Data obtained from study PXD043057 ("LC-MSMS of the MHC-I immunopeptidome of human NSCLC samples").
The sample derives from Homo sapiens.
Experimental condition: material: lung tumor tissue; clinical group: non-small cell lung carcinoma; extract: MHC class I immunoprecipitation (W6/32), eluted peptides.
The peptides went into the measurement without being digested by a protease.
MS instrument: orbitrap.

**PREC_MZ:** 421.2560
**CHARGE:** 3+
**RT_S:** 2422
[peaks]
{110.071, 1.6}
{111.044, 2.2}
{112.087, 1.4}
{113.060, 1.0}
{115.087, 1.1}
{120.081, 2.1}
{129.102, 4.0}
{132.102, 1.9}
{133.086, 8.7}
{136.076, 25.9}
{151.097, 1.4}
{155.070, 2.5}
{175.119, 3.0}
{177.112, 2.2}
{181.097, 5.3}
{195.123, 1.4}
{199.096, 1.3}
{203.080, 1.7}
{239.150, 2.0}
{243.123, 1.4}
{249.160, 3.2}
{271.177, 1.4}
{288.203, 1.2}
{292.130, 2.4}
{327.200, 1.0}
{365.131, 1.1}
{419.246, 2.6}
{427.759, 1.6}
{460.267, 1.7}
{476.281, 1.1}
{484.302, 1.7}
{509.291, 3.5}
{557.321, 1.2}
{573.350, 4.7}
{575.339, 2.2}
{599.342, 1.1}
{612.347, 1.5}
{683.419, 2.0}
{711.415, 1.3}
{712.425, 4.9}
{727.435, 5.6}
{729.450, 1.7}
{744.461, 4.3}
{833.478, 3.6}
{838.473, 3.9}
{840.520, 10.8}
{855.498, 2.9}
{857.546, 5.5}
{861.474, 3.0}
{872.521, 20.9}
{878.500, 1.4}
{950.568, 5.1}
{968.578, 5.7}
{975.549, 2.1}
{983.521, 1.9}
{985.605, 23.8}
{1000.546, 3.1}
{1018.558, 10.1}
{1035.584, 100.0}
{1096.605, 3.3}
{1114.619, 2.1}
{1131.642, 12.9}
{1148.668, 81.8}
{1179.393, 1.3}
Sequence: IYQKRWVRL
Confidence: 99%
Modifications: none; Chemical formula: C60H96N18O12; Monoisotopic mass: 1260.7455 Da; Mass error: +0.5 ppm; Share of listed intensity explained: 45%; Bonds covered: 7 of 8; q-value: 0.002; Species: Homo sapiens; Precursor neutral mass: 1260.746 Da
Assigned peaks: 132.102 y1 | 288.203 y2 | 573.350 y4 | 729.450 y5 | 857.546 y6 | 985.605 y7 | 1148.668 y8 | 271.177 y2-NH3 | 712.425 y5-NH3 | 840.520 y6-NH3 | 968.578 y7-NH3 | 1131.642 y8-NH3 | 557.321 b8-NH3(2+) | 249.160 a2 | 292.130 int(YQ) | 599.342 int(QKRW) | 112.087 imm(R-NH3) | 136.076 imm(Y)